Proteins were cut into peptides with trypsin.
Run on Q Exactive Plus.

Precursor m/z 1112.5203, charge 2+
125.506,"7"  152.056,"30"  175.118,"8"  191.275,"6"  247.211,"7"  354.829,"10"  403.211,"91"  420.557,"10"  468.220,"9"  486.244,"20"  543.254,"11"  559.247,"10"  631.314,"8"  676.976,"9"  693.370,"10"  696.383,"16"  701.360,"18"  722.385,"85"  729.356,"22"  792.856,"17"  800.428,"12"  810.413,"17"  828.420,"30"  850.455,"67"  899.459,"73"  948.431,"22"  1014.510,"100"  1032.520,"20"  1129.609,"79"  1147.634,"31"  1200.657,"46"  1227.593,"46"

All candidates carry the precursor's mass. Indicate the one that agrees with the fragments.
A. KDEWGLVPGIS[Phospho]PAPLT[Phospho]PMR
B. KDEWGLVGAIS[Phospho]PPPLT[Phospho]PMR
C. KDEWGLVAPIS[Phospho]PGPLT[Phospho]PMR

C

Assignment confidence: 0.99
Assignments:
y1	175.118
y3	403.211
y4-98	486.244
b4	559.247
y6-98	696.383
a6	701.360
b6	729.356
a7	800.428
b7-18	810.413
b7	828.420
y8-98	850.455
b8	899.459
y8	948.431
y11-98	1227.593